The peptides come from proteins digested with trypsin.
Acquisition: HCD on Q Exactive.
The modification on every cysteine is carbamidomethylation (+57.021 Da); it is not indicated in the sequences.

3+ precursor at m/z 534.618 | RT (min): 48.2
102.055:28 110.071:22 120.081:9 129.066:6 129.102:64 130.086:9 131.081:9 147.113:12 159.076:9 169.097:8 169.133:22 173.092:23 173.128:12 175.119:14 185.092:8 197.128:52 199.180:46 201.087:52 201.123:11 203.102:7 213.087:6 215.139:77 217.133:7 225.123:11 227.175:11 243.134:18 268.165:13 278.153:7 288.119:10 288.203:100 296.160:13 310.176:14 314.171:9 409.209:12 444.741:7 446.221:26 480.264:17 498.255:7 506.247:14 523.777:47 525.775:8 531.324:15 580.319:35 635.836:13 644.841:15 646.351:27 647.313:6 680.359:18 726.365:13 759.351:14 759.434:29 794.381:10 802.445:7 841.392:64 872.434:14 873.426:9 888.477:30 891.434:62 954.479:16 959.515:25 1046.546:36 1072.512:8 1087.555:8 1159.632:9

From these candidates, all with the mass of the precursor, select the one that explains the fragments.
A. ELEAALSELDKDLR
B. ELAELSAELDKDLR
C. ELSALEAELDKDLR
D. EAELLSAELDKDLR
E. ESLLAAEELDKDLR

B: ELAELSAELDKDLR.

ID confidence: 0.99
Assignments: {"175.119": "y1", "288.203": "y2", "531.324": "y4", "646.351": "y5", "759.434": "y6", "888.477": "y7", "444.741": "y7^2", "959.515": "y8", "480.264": "y8^2", "1046.546": "y9", "523.777": "y9^2", "1159.632": "y10", "580.319": "y10^2", "644.841": "y11^2", "680.359": "y12^2", "243.134": "b2", "314.171": "b3", "635.836": "y11-18^2", "225.123": "b2-18", "296.160": "b3-18", "102.055": "a1", "215.139": "a2", "131.081": "int. SA-28", "159.076": "int. SA", "173.092": "int. AE-28", "173.128": "int. LS-28", "201.087": "int. AE", "201.123": "int. LS", "288.119": "int. SAE"}